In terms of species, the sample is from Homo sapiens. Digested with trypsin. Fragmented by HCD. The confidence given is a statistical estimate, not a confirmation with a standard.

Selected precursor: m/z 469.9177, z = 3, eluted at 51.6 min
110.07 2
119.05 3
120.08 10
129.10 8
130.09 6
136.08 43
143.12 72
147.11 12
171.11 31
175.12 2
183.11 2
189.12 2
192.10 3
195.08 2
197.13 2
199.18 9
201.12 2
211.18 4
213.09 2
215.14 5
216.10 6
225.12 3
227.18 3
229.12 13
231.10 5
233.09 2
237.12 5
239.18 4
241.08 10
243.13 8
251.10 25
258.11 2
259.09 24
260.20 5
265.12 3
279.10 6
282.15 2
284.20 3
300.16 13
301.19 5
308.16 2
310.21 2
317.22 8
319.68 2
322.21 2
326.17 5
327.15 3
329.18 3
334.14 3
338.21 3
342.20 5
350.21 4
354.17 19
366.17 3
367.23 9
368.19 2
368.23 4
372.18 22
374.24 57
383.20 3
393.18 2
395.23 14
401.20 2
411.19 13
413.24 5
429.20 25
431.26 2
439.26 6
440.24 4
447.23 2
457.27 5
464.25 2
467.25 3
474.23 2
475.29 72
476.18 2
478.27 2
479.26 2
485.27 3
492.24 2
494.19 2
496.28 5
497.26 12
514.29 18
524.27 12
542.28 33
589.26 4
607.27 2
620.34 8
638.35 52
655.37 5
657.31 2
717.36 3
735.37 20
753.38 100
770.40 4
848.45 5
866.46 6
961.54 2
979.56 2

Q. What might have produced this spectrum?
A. GLEELIDYTGGLK (very high)

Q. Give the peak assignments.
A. 753.38: y(7), 143.12: a(2), 475.29: y(5), 374.24: y(4), 638.35: y(6), 136.08: immonium Y, 542.28: b(5), 171.11: b(2), 251.10: int. DY-CO, 429.20: b(4), 259.09: int. EE, 372.18: int. LEE, 735.37: y(7)-H2O, 354.17: int. LEE-H2O, 514.29: a(5), 229.12: int. ID, 411.19: b(4)-H2O, 300.16: b(3), 147.11: y(1), 524.27: b(5)-H2O, 241.08: int. EE-H2O, 199.18: int. LI-CO, 317.22: y(3), 129.10: y(1)-H2O, 243.13: int. LE, 620.34: y(6)-H2O, 866.46: y(8), 279.10: int. DY, 130.09: y(1)-NH3, 216.10: int. TGG, 237.12: int. YT-CO, 342.20: int. LID, 457.27: y(5)-H2O, 260.20: y(2), 215.14: int. LE-CO, 231.10: int. EE-CO, 848.45: y(8)-H2O, 655.37: b(6), 770.40: b(7), 265.12: int. YT, 329.18: int. TGGL, 485.27: int. LEEL, 227.18: int. LI, 225.12: int. LE-H2O, 368.19: y(7)-H2O++, 401.20: a(4), 319.68: y(6)++, 201.12: int. ID-CO, 961.54: y(9)-H2O, 282.15: b(3)-H2O

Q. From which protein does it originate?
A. E3 ubiquitin-protein transferase RMND5A (RMND5A, Q9H871), residues 28 to 40.

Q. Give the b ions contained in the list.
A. b2, b3, b4, b5, b6 and b7.

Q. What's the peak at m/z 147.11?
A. m/z 147.11 is labelled y(1), which refers to the last residue (K), charge 1+.